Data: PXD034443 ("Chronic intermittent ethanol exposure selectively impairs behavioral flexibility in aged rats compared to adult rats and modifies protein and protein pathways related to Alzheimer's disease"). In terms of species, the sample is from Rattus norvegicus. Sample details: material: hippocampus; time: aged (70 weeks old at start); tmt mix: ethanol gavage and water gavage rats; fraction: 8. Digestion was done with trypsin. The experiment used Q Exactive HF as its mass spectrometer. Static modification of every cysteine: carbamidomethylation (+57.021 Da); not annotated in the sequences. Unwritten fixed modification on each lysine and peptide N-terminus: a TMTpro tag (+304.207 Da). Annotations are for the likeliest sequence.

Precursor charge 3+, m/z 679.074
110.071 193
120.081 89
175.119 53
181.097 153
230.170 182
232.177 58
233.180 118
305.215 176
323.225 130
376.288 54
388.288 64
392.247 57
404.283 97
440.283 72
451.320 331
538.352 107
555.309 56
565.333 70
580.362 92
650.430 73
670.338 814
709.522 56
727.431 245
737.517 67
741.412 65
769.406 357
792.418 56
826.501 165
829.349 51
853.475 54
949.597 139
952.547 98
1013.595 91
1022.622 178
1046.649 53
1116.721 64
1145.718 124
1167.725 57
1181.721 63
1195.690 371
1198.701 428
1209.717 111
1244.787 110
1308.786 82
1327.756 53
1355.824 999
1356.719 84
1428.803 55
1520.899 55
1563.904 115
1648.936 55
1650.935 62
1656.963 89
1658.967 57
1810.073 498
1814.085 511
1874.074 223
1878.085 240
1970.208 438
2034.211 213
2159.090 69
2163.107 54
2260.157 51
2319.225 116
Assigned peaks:
| m/z | ion |
|---|---|
| 451.320 | y1 |
| 580.362 | y2 |
| 727.431 | y3 |
| 826.501 | y4 |
| 1022.622 | y6 |
| 737.517 | b1 |
| 1013.595 | b3 |
| 1209.717 | b5 |
| 1308.786 | b6 |
| 949.597 | b3-64 |
| 1046.649 | b4-64 |
| 1145.718 | b5-64 |
| 1244.787 | b6-64 |
| 1520.899 | b8-64 |
| 709.522 | a1 |
| 1181.721 | a5 |
| 120.081 | immonium F |
| 305.215 | cleaved tag |
First choice: KM(ox)EPVVFEK, 90%
Backbone bonds with an ion: 6 of 8 | Source protein: Small ArfGAP2 (Smap2, A0A8J8XM71) | Protein positions: 163-171